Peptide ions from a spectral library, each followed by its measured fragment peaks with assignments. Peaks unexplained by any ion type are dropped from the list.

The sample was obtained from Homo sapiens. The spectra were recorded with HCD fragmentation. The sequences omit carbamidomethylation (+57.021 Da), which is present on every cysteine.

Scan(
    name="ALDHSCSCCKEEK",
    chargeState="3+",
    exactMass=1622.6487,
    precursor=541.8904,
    peak_mz=[129.102,130.086,133.043,147.113,157.133,185.128,225.098,253.093,258.144,276.155,289.132,340.125,387.186,405.197,442.173,480.516,533.292,594.228,662.756,666.263,693.323,720.270,853.352,940.387],
    height=[100,34,29,33,93,24,26,58,34,28,15,11,25,15,12,14,14,11,26,9,25,32,13,17],
    ann=["y1-H2O","y1-NH3","imm C(cam)","y1","a2","b2","int HS","int DH","y2-H2O","y2","int CK","int DHS","y3-H2O","y3","y10+++","y11+++","y4","y9++","y10++","b6-H2O","y5","y11++","y6","y7"]
)
Certainty: firm, 99%

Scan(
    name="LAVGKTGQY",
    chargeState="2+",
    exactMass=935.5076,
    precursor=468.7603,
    peak_mz=[136.076,143.117,157.133,171.111,182.081,185.128,186.124,285.190,287.135,310.136,376.700,451.177,653.325,752.392,806.397,823.429],
    height=[37,19,86,10,36,65,28,12,15,11,15,9,100,77,11,55],
    ann=["imm Y","int AV-CO","a2","int AV","y1","b2","int GK","int VGK","int TGQ","y2","y7++","y4-NH3","y6","y7","y8-NH3","y8"]
)
Certainty: firm, 99%

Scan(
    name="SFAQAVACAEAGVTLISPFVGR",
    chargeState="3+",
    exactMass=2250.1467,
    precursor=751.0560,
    peak_mz=[101.071,102.055,120.081,133.043,175.119,187.144,200.103,201.087,201.123,207.113,215.139,217.133,232.075,232.140,235.108,245.129,271.140,306.144,331.208,332.160,344.196,361.117,432.155,434.203,487.231,505.239,558.306,575.330,604.310,662.361,775.445,888.531,989.577,1216.704],
    height=[8,7,34,8,22,21,22,7,8,49,13,12,14,12,40,15,10,15,7,13,7,12,13,8,13,18,11,61,15,95,100,34,61,7],
    ann=["imm Q","imm E","imm F","imm C(cam)","y1","int TL-CO","int AQ","int AE","int VT","a2","int TL","int PF-CO","int AC","y2","b2","int PF","int AQA","b3","y3","int SPF","int PFV","int CAE","int ACAE","b4","b5-H2O","b5","y5-NH3","y5","b6","y6","y7","y8","y9","y12"]
)
Certainty: firm, 99%

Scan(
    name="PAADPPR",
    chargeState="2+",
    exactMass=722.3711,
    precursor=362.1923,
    peak_mz=[141.102,157.108,158.093,169.097,175.119,212.139,240.134,255.146,258.108,272.172,284.124,351.214,352.194,355.161,369.224,555.288,626.326],
    height=[22,1,2,18,27,2,6,2,1,2,1,10,3,12,100,4,9],
    ann=["a2","y1-H2O","y1-NH3","b2","y1","a3","b3","y2-NH3","int AAD","y2","int ADP","y3-H2O","y3-NH3","b4","y3","y5","y6"]
)
Certainty: firm, 99%

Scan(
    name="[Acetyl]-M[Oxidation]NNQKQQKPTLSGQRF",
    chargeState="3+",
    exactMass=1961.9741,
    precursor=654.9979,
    peak_mz=[101.071,162.058,171.112,190.053,199.107,229.093,257.161,357.152,418.138,453.245,507.268,517.296,546.199,591.982,594.300,633.665,649.324,707.384,709.398,764.916,802.355,808.431,830.451,866.410,878.959,887.474,905.483,930.407,1033.583,1058.507],
    height=[4,5,4,38,5,4,4,3,4,21,5,7,5,3,21,17,4,17,8,4,6,19,5,4,6,15,100,8,6,4],
    ann=["imm Q","a1","int PT-CO","b1","int PT","int NN","int QK","int NNQ","b3","y8++","y4","y9++","b4","y15+++","y5","precursor-CH4SO+++","precursor-NH3+++","y6","y12++","y13-NH3++","b6","y7","y14++","b7-CH4SO","y15-NH3++","y15++","y8","b7","y9","b8"]
)
Certainty: firm, 99%

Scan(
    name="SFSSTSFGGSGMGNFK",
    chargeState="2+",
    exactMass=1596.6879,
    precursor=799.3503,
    peak_mz=[120.081,129.102,207.112,235.107,294.180,304.128,322.138,391.158,408.222,465.244,492.205,579.241,586.261,596.284,653.307,740.337,797.355,836.368,837.353,854.379,1001.448,1088.474,1189.528,1276.559,1363.594],
    height=[15,3,72,46,10,18,19,4,4,18,10,4,9,5,15,16,33,3,3,100,49,53,23,18,23],
    ann=["imm F","y1-H2O","a2","b2","y2","b3-H2O","b3","b4-H2O","y3","y4","b5-H2O","b6-H2O","y12-H2O++","y5","y6","y7","y8","y9-H2O","y9-NH3","y9","y10","y11","y12","y13","y14"]
)
Certainty: firm, 99%